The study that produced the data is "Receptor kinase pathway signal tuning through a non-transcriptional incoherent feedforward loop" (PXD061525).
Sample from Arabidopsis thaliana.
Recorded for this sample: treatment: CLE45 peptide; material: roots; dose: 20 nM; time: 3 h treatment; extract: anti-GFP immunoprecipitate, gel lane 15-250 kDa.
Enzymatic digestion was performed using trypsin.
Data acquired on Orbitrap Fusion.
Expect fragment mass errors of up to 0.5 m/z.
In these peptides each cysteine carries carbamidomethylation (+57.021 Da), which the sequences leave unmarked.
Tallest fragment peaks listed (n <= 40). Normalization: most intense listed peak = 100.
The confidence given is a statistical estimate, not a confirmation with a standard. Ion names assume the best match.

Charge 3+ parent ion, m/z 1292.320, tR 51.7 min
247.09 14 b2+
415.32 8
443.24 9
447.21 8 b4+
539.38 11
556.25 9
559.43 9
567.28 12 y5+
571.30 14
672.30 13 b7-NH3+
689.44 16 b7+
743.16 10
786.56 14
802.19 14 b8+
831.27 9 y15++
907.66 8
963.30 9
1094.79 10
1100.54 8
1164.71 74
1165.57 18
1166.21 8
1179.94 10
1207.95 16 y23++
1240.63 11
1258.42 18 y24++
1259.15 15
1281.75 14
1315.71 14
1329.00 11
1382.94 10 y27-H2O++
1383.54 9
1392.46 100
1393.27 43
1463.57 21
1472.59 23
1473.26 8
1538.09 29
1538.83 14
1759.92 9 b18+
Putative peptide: FVLSGANIMCPGLTSPGGVLDQEVEAERPVAIYAEGK, probability 0.90
Modified residues: only the fixed ones; Chemical formula: C170H272N44O55S2; Matched intensity: 21%; Bond coverage: 9 of 36; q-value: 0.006; Neutral mass: 3873.938 Da